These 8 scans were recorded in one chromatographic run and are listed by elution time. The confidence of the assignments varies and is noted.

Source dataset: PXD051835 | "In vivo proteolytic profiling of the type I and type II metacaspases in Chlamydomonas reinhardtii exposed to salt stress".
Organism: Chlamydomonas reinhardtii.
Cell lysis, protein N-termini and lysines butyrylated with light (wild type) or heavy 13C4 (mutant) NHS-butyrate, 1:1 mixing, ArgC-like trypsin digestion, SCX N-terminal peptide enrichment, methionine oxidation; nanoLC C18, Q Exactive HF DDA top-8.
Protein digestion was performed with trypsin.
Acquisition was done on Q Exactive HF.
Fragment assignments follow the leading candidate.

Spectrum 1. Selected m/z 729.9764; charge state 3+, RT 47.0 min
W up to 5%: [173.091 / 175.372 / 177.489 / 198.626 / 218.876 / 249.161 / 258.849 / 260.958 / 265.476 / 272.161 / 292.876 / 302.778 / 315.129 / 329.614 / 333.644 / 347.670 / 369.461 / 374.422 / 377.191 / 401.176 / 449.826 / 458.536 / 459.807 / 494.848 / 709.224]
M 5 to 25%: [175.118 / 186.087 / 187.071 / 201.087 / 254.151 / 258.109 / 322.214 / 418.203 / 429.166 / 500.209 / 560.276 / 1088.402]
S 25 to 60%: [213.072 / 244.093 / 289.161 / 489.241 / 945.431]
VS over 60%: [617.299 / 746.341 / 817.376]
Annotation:
173.091	AE-28 internal
175.118	y1
186.087	b3
187.071	AD internal
201.087	AE internal
244.093	GAD internal
258.109	AAN[Deamidated] internal
289.161	y3
315.129	ADGA internal
401.176	y4-17
418.203	y4
489.241	y5
500.209	b7
560.276	y6
617.299	y7
746.341	y8
817.376	y9
945.431	y11
Interpretation: GGADGAAN[Deamidated]GAADGAGEGAAEGAAEGGR
Chance of being right: 80%
Next best: GGADGAANGAADGAGEGAAEGAAEGGR at M+1 (10%)
The 1 Da shift has two readings: isotope or deamidation.

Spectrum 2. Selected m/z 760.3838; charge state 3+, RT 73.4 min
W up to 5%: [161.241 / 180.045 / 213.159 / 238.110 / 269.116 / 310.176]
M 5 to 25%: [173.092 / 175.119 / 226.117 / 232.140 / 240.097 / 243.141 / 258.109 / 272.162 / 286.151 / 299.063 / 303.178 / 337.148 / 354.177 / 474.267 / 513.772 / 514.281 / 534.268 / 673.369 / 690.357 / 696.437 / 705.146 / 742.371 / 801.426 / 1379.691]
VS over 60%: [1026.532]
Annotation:
173.092	b2
175.119	y1
213.159	VI internal
226.117	QP internal
240.097	EQ-18 internal
258.109	EQ internal
272.162	b3
286.151	y2-17
303.178	y2
354.177	QPQ internal
513.772	y8^2+
514.281	b5
673.369	y5
690.357	y11^2+
801.426	y6
1026.532	y8
1379.691	y11
Interpretation: TAVIEQEQPQQPQQLQEQR at M+1
Chance of being right: 90%
Next best: TAVIEQEQ[Deamidated]PQQPQQLQEQR (5%)
The 1 Da shift has two readings: isotope or deamidation.
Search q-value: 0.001

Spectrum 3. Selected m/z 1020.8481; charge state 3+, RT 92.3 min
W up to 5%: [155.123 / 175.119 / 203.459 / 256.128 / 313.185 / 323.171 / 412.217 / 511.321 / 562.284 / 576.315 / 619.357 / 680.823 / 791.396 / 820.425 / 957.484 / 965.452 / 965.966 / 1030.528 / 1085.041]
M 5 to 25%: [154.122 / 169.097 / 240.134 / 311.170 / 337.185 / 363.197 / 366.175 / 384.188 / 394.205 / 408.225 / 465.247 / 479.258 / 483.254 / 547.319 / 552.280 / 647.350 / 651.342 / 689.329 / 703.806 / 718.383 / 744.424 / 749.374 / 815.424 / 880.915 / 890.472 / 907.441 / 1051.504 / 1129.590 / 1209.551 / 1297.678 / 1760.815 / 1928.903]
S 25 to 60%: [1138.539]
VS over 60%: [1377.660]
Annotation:
169.097	AP internal
175.119	y1
240.134	APA internal
256.128	PAS internal
311.170	APAA internal
323.171	b4-18
337.185	APAP internal
363.197	y3
384.188	PASQ internal
394.205	b5-18
408.225	PAAAP internal
412.217	b5
465.247	b6-18
479.258	PAAAPA internal
483.254	b6
547.319	y5
562.284	b7-18
651.342	b8
680.823	y15-17^2+
689.329	y15^2+
749.374	y7
820.425	y8
880.915	y19^2+
890.472	b11
907.441	y9
1051.504	y11
1129.590	b14
1138.539	y12
1209.551	y13
1297.678	b16
1377.660	y15
1760.815	y19
1928.903	y21
Interpretation: TAPAAAPAPAAPAAPAPASQPAASGSSASDALSTR at M+3
Chance of being right: 90%

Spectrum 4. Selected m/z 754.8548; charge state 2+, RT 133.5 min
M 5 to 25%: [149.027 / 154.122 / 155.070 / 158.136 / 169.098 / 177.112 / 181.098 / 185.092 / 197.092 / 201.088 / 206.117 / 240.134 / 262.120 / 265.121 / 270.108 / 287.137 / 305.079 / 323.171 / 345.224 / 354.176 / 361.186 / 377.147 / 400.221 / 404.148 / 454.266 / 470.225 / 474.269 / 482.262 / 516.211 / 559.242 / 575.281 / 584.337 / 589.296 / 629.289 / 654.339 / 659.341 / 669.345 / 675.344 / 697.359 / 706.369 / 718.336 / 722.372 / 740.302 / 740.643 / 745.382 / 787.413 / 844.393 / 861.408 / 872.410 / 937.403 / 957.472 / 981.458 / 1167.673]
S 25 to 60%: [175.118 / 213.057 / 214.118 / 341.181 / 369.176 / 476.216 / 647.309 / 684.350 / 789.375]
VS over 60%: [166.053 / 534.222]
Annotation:
166.053	y1
197.092	b2-17
214.118	b2
265.121	y2
270.108	PDG internal
287.137	TGQ internal
361.186	b3
369.176	PDGV internal
377.147	NFD internal
400.221	TGQL internal
470.225	y5-64
476.216	b4
516.211	y5-18
534.222	y5
575.281	b5
647.309	y6
861.408	b8
957.472	b9-17
Interpretation: VNFDVTGQLPDGVM[Oxidation] at M+1
Chance of being right: 98%
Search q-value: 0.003

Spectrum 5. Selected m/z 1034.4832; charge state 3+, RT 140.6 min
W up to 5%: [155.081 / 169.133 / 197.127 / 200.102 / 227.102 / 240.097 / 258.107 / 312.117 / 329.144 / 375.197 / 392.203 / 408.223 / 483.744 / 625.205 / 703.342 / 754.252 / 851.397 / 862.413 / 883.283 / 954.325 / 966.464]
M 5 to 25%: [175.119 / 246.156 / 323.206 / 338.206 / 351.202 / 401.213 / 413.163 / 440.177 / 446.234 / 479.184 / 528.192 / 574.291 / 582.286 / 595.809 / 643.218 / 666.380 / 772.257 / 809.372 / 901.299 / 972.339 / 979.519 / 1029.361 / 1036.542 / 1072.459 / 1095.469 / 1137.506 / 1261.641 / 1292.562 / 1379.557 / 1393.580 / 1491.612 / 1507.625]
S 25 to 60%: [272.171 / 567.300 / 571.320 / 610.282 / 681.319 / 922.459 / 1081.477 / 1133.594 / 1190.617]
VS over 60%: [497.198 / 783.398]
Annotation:
155.081	GP internal
169.133	PV-28 internal
175.119	y1
197.127	PV internal
200.102	b2
227.102	PE internal
240.097	EQ-18 internal
258.107	EQ internal
272.171	y2
312.117	b3-17
329.144	b3
351.202	PGPV internal
392.203	y7^2+
401.213	y3
413.163	PEGE internal
440.177	b4-17
497.198	b5-17
528.192	PEGED internal
567.300	y11^2+
571.320	y5
595.809	y12^2+
610.282	b6-17
643.218	PEGEDD internal
681.319	b7-17
783.398	y7
809.372	b8-17
922.459	b9-17
979.519	y9
1036.542	b10
1081.477	y21^2+
1133.594	y11
1190.617	y12
1261.641	y13
Interpretation: QAEQGLAQLPEGEDDEEAGPGPVPDGLEPR at M+1
Chance of being right: 65%
Next best: QAEQGLAQ[Deamidated]LPEGEDDEEAGPGPVPDGLEPR (10%); Q[Deamidated]AEQGLAQLPEGEDDEEAGPGPVPDGLEPR (10%); QAEQ[Deamidated]GLAQLPEGEDDEEAGPGPVPDGLEPR (5%)
The 1 Da shift has two readings: isotope or deamidation.

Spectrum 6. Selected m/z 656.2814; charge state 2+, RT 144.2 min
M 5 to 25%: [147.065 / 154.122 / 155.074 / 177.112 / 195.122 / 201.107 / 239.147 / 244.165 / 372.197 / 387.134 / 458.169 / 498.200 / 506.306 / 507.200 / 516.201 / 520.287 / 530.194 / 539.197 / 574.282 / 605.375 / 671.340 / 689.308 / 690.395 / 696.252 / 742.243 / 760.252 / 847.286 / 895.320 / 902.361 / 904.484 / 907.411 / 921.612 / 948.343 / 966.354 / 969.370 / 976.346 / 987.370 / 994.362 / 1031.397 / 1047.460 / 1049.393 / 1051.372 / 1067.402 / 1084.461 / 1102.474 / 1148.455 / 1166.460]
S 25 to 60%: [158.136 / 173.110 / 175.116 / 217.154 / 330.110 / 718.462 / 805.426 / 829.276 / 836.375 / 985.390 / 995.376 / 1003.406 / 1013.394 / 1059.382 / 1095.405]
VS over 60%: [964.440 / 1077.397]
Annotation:
217.154	y2
330.110	b3-18
387.134	b4-18
458.169	b5-18
689.308	y6
696.252	b7-64
742.243	b7-18
760.252	b7
829.276	b8-18
836.375	y7
847.286	b8
907.411	y8
964.440	y9
966.354	a9
976.346	b9-18
994.362	b9
1031.397	b10-64
1067.402	a10
1077.397	b10-18
1095.405	b10
Interpretation: EAM[Oxidation]GAFDSFTVV plus a sodium ion in place of a proton (+21.982 Da), site not determined
Chance of being right: 90%

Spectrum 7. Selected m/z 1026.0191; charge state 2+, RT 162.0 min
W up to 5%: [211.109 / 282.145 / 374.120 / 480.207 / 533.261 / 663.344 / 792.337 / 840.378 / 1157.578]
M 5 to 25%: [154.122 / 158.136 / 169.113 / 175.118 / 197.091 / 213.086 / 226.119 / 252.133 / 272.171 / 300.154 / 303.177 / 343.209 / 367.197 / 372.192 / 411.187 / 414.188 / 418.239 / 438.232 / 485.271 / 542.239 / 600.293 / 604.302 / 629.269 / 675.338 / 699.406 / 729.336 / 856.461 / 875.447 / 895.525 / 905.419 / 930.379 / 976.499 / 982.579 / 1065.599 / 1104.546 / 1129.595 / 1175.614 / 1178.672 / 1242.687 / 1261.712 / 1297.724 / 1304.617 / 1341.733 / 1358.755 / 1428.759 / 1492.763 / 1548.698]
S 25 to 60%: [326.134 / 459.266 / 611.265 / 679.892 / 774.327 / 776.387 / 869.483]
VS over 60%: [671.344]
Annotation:
175.118	y1
343.209	y3-18
372.192	b3-17
374.120	DEE internal
418.239	y4
438.232	y9^2+
485.271	b4-17
533.261	y5
600.293	b5-17
604.302	y6
675.338	y7
729.336	b6-17
776.387	y8
875.447	y9
976.499	y10
1104.546	y11
1157.578	y12-18
1175.614	y12
1304.617	y13
1548.698	y15
Interpretation: QFLLDEEAQTVTAADGSVR at M+1
Chance of being right: 95%
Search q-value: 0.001

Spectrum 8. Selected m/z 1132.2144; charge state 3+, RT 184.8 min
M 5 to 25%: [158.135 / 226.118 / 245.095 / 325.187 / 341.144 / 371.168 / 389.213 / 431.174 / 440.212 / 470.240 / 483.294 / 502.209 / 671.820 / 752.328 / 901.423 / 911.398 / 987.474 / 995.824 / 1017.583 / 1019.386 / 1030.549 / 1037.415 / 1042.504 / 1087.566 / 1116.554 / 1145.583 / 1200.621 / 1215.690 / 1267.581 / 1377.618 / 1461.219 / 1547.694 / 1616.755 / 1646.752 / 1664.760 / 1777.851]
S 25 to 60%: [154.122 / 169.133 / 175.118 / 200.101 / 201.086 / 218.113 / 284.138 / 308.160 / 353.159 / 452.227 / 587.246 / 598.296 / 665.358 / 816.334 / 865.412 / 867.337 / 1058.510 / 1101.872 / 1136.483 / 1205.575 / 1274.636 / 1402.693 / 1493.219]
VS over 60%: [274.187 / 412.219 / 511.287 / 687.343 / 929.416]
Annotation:
200.101	y2-18
201.086	y2-17
218.113	y2
325.187	PQV internal
353.159	PWS-18 internal
371.168	PWS internal
412.219	b4
431.174	PM[Oxidation]W internal
470.240	PWSV internal
483.294	a5
502.209	PM[Oxidation]WA internal
511.287	b5
598.296	PWSVQ internal
687.343	y6
987.474	b9
1058.510	b10
1205.575	b11
1377.618	b13
1547.694	b15-18
1646.752	b16-18
1664.760	b16
1777.851	b17
Interpretation: SPQVVPESYAFGDSTVIPM[Oxidation]WAGEQIPWSVQA at M+2
Chance of being right: 85%
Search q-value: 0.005